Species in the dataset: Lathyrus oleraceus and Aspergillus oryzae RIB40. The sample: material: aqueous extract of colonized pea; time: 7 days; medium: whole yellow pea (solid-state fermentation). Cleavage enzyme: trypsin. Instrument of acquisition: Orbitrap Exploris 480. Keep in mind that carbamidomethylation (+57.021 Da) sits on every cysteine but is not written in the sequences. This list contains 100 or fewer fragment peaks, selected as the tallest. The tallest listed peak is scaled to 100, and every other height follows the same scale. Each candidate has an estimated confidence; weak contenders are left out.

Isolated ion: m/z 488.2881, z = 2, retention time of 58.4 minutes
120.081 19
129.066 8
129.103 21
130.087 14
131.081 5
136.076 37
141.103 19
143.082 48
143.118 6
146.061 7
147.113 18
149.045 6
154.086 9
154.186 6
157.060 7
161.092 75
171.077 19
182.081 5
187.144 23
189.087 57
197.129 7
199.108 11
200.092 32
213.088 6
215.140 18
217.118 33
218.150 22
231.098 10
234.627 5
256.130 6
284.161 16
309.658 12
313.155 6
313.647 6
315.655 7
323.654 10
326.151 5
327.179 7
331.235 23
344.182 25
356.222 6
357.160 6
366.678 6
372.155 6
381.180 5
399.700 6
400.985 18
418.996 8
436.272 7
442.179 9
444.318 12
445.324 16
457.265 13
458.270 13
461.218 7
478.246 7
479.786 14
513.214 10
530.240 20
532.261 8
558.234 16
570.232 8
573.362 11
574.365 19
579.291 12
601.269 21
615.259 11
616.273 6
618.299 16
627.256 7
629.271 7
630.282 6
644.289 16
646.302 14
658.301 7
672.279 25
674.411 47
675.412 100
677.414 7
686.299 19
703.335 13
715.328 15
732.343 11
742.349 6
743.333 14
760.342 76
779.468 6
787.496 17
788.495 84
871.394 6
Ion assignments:
  129.10 y(1)-H2O
  130.09 y(1)-NH3
  147.11 y(1)
  161.09 a(2)
  171.08 b(2)-H2O
  189.09 b(2)
  218.15 y(2)
  284.16 b(3)-H2O
  331.24 y(3)
  344.18 internal-LTE
  356.22 internal-ELL
  444.32 y(4)
  457.27 internal-LTEL
  532.26 b(5)
  573.36 y(5)
  674.41 y(6)
  787.50 y(7)
Sequence: STLTELLAK
ID confidence: confident, 99%
Modifications: none; Theoretical neutral mass: 974.5648 Da; Mass error: -3.2 ppm; Explained intensity: 27%; Bond coverage: 7 of 8; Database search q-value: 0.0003; Species: Aspergillus oryzae; Measured neutral mass: 974.562 Da; Stretches of unproven order: S1-T2